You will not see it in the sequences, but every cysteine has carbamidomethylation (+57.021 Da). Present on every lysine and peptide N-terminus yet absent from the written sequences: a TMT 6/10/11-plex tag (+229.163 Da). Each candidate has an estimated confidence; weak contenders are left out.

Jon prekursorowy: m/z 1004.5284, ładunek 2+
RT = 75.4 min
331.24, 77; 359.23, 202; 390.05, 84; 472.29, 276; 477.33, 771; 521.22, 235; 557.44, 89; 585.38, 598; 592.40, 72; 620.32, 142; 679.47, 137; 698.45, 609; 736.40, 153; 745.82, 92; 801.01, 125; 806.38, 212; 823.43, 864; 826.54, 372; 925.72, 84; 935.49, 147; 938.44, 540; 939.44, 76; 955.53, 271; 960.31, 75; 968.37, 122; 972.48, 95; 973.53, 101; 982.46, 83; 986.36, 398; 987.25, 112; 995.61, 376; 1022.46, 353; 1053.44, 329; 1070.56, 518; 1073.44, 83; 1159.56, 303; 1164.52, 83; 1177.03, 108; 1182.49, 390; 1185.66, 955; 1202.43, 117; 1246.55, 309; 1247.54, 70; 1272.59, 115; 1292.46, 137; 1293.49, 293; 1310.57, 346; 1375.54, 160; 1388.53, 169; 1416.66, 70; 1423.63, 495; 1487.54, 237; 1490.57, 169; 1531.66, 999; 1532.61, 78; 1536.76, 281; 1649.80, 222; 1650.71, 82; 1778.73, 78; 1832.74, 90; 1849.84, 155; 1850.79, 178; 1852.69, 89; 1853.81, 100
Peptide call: ELLLQEDDSGSDTK (99%)
Mods: only the fixed ones; Chemical formula: C79[13C]8H144N18[15N]2O33; Theoretical neutral mass: 2007.0414 Da; From protein: Protein Daple (CCDC88C, Q9P219); Location: 943-956; Taxon: Homo sapiens; Measured neutral mass: 2007.042 Da; Residues whose order the peaks leave open: T13-K14
Explained peaks: 1531.66 -> b12, 1185.66 -> b8, 823.43 -> y6, 477.33 -> y2, 698.45 -> b4, 585.38 -> b3, 938.44 -> y7, 1070.56 -> b7, 1423.63 -> y11, 1182.49 -> y9, 995.61 -> precursor-H2O 2+, 826.54 -> b5, 1310.57 -> y10, 1053.44 -> y8, 1293.49 -> y10-NH3, 1536.76 -> y12, 472.29 -> b2, 955.53 -> b6, 1649.80 -> y13, 806.38 -> y6-NH3, 359.23 -> b1, 736.40 -> y5, 1292.46 -> y10-H2O, 679.47 -> y4, 1272.59 -> b9, 557.44 -> a3, 1164.52 -> y9-H2O, 1650.71 -> y13 M+1, 1532.61 -> b12 M+1, 331.24 -> a1, 939.44 -> y7 M+1, 592.40 -> y3, 1416.66 -> b11

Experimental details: Sample organism: Homo sapiens. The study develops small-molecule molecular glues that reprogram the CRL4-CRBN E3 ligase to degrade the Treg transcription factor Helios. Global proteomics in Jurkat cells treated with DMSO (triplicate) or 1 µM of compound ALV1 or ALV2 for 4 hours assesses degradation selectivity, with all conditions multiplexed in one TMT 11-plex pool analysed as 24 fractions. The peptides come from proteins digested with trypsin. Fragmentation by CID; spectra measured on Orbitrap Fusion Lumos. Low-resolution MS/MS; allow 0.5 m/z on fragment masses.